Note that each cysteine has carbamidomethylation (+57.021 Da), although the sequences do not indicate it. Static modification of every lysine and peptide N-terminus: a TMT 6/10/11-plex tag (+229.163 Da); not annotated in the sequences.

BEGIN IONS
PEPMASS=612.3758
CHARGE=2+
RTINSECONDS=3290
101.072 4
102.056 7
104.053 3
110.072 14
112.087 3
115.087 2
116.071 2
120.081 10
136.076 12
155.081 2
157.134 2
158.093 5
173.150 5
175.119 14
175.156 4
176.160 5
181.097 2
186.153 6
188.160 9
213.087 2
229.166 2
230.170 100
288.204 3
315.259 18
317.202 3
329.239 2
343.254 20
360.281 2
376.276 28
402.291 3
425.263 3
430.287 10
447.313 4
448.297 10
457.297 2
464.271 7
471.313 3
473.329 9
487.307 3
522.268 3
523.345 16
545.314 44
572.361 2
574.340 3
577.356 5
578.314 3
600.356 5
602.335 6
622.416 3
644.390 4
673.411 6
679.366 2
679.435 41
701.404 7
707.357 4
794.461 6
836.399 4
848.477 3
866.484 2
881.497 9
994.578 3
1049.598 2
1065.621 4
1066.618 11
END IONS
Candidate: LSDGVFK 99%
Mods: only the fixed ones
Chemical formula: C51[13C]8H96N10[15N]2O15
Error: +3.5 ppm
Intensity explained: 61%
Protein's organism: Mus musculus
Peak assignments: y1 at 376.276, y2 at 523.345, y3 at 622.416, y4 at 679.435, y5 at 794.461, y6 at 881.497, b1 at 343.254, b2 at 430.287, b3 at 545.314, b4 at 602.335, b5 at 701.404, b6 at 848.477, a1 at 315.259, a2 at 402.291, a4 at 574.340, a5 at 673.411, Imm-F at 120.081, whole tag at 230.170

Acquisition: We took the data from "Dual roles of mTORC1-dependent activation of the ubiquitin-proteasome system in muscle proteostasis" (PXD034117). Sample organism: Mus musculus. Sample details: material: skeletal muscle. Proteolytic enzyme: trypsin. Instrument used: Q Exactive HF.